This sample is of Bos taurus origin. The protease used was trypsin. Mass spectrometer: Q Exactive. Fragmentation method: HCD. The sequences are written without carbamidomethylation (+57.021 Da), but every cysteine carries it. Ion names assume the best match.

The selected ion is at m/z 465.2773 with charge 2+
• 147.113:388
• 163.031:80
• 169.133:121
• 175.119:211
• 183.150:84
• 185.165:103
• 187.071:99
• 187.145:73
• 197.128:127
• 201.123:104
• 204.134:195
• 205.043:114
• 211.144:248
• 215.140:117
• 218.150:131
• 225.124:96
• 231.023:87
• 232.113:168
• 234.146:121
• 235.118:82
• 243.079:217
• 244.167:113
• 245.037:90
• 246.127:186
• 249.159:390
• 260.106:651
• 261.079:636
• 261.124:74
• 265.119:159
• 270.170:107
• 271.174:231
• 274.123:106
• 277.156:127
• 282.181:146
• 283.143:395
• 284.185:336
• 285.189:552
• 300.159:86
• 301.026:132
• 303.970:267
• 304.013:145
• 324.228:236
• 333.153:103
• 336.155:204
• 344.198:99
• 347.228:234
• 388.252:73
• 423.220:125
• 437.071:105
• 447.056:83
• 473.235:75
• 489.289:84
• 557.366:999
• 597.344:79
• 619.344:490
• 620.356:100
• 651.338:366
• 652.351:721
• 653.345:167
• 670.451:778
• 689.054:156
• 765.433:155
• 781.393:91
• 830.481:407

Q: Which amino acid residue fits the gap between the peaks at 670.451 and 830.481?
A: The match is cysteine (C) with carbamidomethylation: gap 160.030, residue mass 160.031.

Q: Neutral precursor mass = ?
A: 928.540 Da. Working: subtract the proton mass 1.00728 from the m/z, then multiply by 2.

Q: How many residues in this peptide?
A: 8 amino acid residues.

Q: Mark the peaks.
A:
  147.113 y1 +K
  234.146 y2 +S
  347.228 y3 +I
  557.366 y5 +PI
  670.451 y6 +L
  830.481 y7 +C
  260.106 b2 +VC
  765.433 b7-H2O
  232.113 a2
  324.228 internal LPI

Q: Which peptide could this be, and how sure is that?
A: VCLPIISK
Posterior probability: 99%
Competing matches: n/a

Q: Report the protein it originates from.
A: Ubiquitin/ISG15-conjugating enzyme E2 L6 (UBE2L6, A5PJC4), residues 85 to 92.